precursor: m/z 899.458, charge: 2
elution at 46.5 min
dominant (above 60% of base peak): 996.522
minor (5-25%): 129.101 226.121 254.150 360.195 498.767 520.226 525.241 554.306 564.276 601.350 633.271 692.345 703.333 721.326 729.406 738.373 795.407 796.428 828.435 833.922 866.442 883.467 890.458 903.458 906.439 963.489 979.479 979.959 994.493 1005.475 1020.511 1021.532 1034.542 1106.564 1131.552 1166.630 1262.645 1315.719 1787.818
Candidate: GITYTDIKVDTKESDL
Reliability: 90%
Not ruled out: n/a
Chemical formula: C78H128N18O30
Calculated monoisotopic mass: 1796.9044 Da
Explained intensity: 15%
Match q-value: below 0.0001
Order not fixed by the main ion series: G1-T5, D6-I7, V9-D10, T11-D15
Identified fragments: 254.150: b3-H2O, 692.345: y6, 833.922: b15++, 890.458: precursor-H2O++, 906.439: y8, 1034.542: y9, 1106.564: b10, 1262.645: y11

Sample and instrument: Species: Cyprinus carpio. The sample: material: skin mucus; treatment: non-exposed control; group: non-exposed control. The protease here was trypsin. These spectra were measured on TripleTOF 5600.